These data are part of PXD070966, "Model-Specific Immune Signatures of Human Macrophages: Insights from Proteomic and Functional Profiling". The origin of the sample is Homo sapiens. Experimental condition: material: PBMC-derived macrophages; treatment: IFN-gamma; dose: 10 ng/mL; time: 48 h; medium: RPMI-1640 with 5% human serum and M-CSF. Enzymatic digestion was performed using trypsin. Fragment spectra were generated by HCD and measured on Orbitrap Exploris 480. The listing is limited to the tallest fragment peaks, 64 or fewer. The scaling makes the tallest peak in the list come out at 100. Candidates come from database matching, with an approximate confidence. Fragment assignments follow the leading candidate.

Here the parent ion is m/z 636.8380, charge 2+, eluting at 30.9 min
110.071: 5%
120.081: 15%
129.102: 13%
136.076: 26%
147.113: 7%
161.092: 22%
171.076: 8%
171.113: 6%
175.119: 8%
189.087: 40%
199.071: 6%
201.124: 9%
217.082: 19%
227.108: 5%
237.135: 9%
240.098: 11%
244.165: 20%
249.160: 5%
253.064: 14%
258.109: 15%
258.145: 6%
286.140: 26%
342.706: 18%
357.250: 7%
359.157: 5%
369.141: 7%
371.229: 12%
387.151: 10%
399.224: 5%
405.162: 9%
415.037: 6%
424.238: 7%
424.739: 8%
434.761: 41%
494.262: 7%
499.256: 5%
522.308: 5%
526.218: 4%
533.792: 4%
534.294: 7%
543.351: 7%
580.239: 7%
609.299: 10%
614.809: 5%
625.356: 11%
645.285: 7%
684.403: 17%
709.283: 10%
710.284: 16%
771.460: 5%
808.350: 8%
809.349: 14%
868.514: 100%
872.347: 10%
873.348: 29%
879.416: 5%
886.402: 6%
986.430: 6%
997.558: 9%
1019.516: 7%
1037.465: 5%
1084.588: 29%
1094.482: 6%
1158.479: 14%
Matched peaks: [(868.514, "y8"), (434.761, "y8²⁺"), (189.087, "b2"), (1084.588, "y10"), (161.092, "a2"), (244.165, "y2"), (217.082, "int. SE"), (258.109, "b3-H2O"), (129.102, "y1-H2O"), (625.356, "int. PEVSVL"), (387.151, "b4-H2O"), (405.162, "b4"), (997.558, "y9"), (171.076, "b2-H2O"), (147.113, "y1"), (543.351, "y5"), (357.250, "y3"), (199.071, "int. SE-H2O"), (771.460, "y7"), (533.792, "y10-H2O²⁺")]
Best hit: TSSEPEVSVLPK (0.99)
Calculated mass: 1271.6609 Da
Error: +0.4 ppm
Bonds covered: 8 of 11
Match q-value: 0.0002
Protein match: PML-RARA-regulated adapter molecule 1 (PRAM1, Q96QH2)
Protein positions: 296-307
Taxon: Homo sapiens
Neutral mass: 1271.661 Da
Likely co-fragmented peptide: LGDLYEEEM[+15.9949]R/2 at m/z 635.78, with b2 171.113, y1 175.119, b3 286.140, b4 399.224, y4 580.239, y5 709.283, y6 872.347